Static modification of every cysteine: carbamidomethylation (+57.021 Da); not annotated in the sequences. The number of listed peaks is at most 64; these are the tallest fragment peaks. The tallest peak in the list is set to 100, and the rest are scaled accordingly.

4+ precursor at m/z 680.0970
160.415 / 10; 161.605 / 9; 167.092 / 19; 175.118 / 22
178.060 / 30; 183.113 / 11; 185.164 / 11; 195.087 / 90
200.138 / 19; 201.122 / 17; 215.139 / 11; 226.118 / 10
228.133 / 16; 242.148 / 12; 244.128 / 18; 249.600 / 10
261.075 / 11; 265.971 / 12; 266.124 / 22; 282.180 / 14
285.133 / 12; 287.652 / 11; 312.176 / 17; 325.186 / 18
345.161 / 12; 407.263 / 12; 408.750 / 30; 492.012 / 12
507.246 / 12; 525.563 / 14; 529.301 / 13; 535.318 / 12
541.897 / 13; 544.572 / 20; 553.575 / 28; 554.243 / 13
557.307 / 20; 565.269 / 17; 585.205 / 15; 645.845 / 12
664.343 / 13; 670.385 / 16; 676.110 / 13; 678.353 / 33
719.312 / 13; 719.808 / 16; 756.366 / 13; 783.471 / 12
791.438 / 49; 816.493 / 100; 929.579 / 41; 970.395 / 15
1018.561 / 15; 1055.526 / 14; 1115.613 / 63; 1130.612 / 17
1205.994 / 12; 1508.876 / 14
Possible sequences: {"GHADGM[Oxidation]VSGAAHTTQHTILPALQFIK": "90%"}
PTMs: oxidation on M6; Formula: C119H189N35O36S; Calculated mass: 2716.3755 Da; Precursor error: -6.1 ppm; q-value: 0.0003; Species: Flavobacterium johnsoniae
Explained peaks: [(407.263, "y(3)"), (535.318, "y(4)"), (816.493, "y(7)"), (408.750, "y(7)^2+"), (929.579, "y(8)"), (195.087, "b(2)"), (266.124, "b(3)"), (585.205, "b(6)"), (970.395, "b(11)"), (719.312, "b(15)^2+"), (525.563, "b(16)^3+"), (167.092, "a(2)"), (282.180, "internal-LPA"), (557.307, "internal-PALQF"), (670.385, "internal-PALQFI"), (719.808, "b(15)^2+ iso1")]
Probably mixed in: KDPNIILNFER, charge 2, m/z 679.87; its peaks: y(1) 175.118, b(2) 244.128, y(4) 565.269, y(5) 678.353, y(6) 791.438, y(8) 1018.561, y(9) 1115.613

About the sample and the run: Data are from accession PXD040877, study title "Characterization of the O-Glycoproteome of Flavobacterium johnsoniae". The biological material was derived from Flavobacterium johnsoniae UW101. Experimental condition: strain: UW101; material: soluble fraction; extract: SDS-PAGE gel bands, trypsin digest. Proteins were proteolysed with trypsin. These spectra were measured on Orbitrap Fusion Lumos.